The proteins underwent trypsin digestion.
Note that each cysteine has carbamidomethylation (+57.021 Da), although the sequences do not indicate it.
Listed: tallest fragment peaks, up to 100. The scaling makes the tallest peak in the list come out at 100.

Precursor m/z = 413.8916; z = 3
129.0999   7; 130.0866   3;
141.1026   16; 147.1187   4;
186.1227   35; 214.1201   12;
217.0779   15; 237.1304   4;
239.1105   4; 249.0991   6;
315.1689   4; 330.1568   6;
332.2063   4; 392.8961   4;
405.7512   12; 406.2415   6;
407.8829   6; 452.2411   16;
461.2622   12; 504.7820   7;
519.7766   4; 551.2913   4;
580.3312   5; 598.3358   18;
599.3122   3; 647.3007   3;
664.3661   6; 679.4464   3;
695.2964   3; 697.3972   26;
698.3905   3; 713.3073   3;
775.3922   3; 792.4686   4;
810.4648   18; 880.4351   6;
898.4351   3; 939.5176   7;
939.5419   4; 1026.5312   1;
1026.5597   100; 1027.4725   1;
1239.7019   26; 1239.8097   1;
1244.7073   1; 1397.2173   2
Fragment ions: 130.0866 [y(1)-NH3]; 147.1187 [y(1)]; 186.1227 [a(3)]; 214.1201 [b(3)]; 405.7512 [y(8) 2+]; 407.8829 [prec-H2O 3+]; 461.2622 [y(9)-H2O 2+]; 504.7820 [y(10)-H2O 2+]; 697.3972 [y(7)]; 698.3905 [y(7) isotope]; 792.4686 [y(8)-H2O]; 810.4648 [y(8)]; 939.5176 [y(9)]; 1026.5597 [y(10)]
Peptide: AAASELTPSPAPK, 50% / RGQEAGPVRGGR, 10%
More than one peptide fits the precursor and some of the fragments.